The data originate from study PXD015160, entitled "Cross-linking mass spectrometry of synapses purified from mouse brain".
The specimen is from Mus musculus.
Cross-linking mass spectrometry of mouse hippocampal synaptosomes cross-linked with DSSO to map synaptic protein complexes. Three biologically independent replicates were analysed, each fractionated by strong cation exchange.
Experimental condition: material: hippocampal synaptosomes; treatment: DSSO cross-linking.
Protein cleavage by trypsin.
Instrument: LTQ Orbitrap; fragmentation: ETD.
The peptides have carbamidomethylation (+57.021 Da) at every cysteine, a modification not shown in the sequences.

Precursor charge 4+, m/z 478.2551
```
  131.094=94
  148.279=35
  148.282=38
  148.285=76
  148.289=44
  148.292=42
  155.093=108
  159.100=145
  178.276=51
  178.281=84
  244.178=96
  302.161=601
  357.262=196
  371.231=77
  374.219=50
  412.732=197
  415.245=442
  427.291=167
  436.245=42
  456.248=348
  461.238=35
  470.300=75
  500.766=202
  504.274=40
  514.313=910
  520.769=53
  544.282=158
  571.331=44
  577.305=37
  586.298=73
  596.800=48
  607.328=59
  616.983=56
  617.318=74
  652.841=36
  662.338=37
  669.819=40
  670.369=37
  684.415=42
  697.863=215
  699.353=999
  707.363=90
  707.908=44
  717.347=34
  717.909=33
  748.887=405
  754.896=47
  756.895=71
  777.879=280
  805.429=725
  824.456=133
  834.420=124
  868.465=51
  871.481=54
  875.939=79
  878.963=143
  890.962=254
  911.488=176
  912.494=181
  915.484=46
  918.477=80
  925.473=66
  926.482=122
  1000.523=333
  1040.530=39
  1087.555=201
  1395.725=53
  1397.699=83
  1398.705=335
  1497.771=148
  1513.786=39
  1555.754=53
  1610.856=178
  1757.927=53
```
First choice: HFIVYPPESAVHCILK (firm, 99%)
Formula: C90H136N22O22S; Monoisotopic mass: 1908.9920 Da; Matched intensity: 78%; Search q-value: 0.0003; Source protein: Rho GTPase-activating protein 23 (Arhgap23, Q69ZH9); Organism: Mus musculus; Residues whose order the peaks leave open: Y5-P7, A10-H12
What each peak is: z1 at 131.094 | c1 at 155.093 | z2 at 244.178 | c2 at 302.161 | z3 at 357.262 | z7²⁺ at 412.732 | c3 at 415.245 | c7²⁺ at 436.245 | z8²⁺ at 456.248 | c8²⁺ at 500.766 | c4 at 514.313 | z9²⁺ at 520.769 | c9²⁺ at 544.282 | y5 at 670.369 | c12²⁺ at 697.863 | z12²⁺ at 699.353 | z13²⁺ at 748.887 | c13²⁺ at 777.879 | z14²⁺ at 805.429 | z7 at 824.456 | c14²⁺ at 834.420 | c7 at 871.481 | z15²⁺ at 878.963 | c15²⁺ at 890.962 | z8 at 911.488 | z8+H at 912.494 | c8 at 1000.523 | z9 at 1040.530 | c9 at 1087.555 | z12 at 1397.699 | z12+H at 1398.705 | z13+H at 1497.771 | z14+H at 1610.856 | z15+H at 1757.927